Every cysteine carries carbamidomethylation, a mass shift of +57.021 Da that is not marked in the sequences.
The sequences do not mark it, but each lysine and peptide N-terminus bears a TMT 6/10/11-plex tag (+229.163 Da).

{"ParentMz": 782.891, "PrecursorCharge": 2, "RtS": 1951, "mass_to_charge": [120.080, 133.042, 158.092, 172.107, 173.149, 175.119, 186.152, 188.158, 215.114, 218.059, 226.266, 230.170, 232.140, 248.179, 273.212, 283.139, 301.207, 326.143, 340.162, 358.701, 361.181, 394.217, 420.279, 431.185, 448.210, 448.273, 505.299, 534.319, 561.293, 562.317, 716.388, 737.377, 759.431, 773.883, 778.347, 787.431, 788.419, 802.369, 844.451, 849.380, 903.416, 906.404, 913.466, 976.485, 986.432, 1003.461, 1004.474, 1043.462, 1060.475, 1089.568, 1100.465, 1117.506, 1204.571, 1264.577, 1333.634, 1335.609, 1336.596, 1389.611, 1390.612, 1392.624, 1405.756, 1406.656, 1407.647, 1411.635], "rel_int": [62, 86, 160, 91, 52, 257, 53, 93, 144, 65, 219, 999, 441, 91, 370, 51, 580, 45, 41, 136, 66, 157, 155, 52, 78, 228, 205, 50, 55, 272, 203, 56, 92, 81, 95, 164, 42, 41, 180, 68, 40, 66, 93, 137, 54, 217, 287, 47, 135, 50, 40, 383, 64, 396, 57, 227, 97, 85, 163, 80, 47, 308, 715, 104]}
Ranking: {"AFGGPGAGCISEGR": "99%"}
Matched intensity: 69%
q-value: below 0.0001
Ions assigned: 230.170 intact tag, 301.207 b(1), 232.140 y(2), 1264.577 y(13), 1117.506 y(12), 273.212 a(1), 1004.474 b(9), 562.317 b(4), 175.119 y(1), 448.273 b(2), 1003.461 y(10), 505.299 b(3), 716.388 b(6), 844.451 b(8), 787.431 b(7), 158.092 y(1)-NH3, 420.279 a(2), 215.114 y(2)-NH3, 976.485 a(9), 1060.475 y(11), 778.347 y(7), 759.431 a(7), 133.042 Imm-C(cam), 773.883 parent-H2O++, 448.210 y(4), 849.380 y(8), 361.181 y(3), 906.404 y(9), 218.059 int GC, 120.080 Imm-F, 1333.634 b(12), 561.293 y(5), 986.432 y(10)-NH3, 431.185 y(4)-NH3, 283.139 int GPGA, 534.319 a(4), 1043.462 y(11)-NH3, 1100.465 y(12)-NH3

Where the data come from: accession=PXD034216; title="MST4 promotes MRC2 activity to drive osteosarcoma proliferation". The analysed material came from Homo sapiens. Recorded for this sample: strain: SaOS-2; material: osteosarcoma cells; tmt mix: MST4 overexpression and empty vector control, three replicates each. Protease for the digest: trypsin. The measurements used Orbitrap Fusion as the mass spectrometer and HCD for fragmentation.